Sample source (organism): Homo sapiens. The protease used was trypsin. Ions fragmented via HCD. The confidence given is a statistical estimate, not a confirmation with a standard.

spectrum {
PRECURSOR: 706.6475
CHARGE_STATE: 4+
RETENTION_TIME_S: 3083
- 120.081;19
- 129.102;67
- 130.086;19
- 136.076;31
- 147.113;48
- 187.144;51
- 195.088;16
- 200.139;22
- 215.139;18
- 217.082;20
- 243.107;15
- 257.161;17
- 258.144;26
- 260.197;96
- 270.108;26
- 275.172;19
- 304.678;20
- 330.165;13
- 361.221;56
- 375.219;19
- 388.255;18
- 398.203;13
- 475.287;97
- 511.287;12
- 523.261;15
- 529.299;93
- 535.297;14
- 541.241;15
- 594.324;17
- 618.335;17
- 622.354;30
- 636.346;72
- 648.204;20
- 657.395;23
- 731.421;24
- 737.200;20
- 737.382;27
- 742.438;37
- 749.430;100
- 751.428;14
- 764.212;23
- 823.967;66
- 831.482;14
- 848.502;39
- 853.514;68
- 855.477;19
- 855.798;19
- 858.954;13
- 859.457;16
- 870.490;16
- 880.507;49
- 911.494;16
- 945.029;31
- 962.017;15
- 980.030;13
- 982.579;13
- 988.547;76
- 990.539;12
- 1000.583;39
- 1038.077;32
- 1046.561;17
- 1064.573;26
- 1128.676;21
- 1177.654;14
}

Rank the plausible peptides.
TLGHNLLVSELYNQLKFPVKPGDLK (99%)

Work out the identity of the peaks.
120.081 [Imm-F]; 129.102 [y1-H2O]; 130.086 [y1-NH3]; 136.076 [Imm-Y]; 147.113 [y1]; 187.144 [a2]; 195.088 [internal GH]; 215.139 [b2]; 217.082 [internal SE]; 243.107 [internal NQ]; 260.197 [y2]; 270.108 [internal PGD]; 330.165 [internal SEL]; 375.219 [y3]; 398.203 [internal KPGD]; 511.287 [y5-H2O]; 523.261 [b5]; 529.299 [y5]; 594.324 [internal PVKPGD]; 618.335 [b6-H2O]; 636.346 [b6]; 657.395 [y6]; 731.421 [b7-H2O]; 742.438 [y13²⁺]; 749.430 [b7]; 823.967 [y14²⁺]; 848.502 [b8]; 853.514 [y8]; 870.490 [y23³⁺]; 880.507 [y15²⁺]; 945.029 [y16²⁺]; 980.030 [y17-NH3²⁺]; 982.579 [y9-H2O]; 988.547 [y17²⁺]; 1000.583 [y9]; 1038.077 [y18²⁺]; 1046.561 [b10-H2O]; 1064.573 [b10]; 1128.676 [y10]; 1177.654 [b11]